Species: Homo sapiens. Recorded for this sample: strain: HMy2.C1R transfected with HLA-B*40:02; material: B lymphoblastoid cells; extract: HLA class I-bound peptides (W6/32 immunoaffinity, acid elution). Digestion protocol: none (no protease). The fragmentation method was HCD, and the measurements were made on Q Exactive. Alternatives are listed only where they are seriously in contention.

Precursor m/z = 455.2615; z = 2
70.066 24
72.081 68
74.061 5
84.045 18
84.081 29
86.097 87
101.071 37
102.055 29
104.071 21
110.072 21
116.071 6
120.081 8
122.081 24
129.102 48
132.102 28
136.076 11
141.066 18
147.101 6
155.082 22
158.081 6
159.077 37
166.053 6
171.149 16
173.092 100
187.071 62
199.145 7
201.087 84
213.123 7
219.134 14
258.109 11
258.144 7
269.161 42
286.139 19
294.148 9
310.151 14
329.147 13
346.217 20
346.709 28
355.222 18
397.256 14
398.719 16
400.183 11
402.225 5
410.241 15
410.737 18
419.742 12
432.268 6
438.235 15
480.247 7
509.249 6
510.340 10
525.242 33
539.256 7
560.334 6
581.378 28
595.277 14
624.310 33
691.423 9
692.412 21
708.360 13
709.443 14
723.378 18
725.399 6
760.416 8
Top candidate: AEQAIKHL (prob. 65%) / AEQALKHL (prob. 35%)
Precursor neutral mass: 908.508 Da
Assignments, taking the likeliest candidate:
| m/z | ion |
|---|---|
| 132.102 | y1 +L |
| 269.161 | y2 +H |
| 397.256 | y3 +K |
| 510.340 | y4 +I |
| 581.378 | y5 +A |
| 355.222 | y6^2+ +Q |
| 419.742 | y7^2+ +E |
| 201.087 | b2 +AE |
| 329.147 | b3 +Q |
| 400.183 | b4 +A |
| 692.412 | y6-NH3 |
| 346.709 | y6-NH3^2+ |
| 410.737 | y7-H2O^2+ |
| 760.416 | b7-H2O |
| 173.092 | a2 |
| 258.109 | int(EQ) |
| 84.045 | immonium E-H2O |
| 84.081 | immonium K-NH3 |
| 86.097 | immonium L/I |
| 101.071 | immonium Q |
| 102.055 | immonium E |
| 110.072 | immonium H |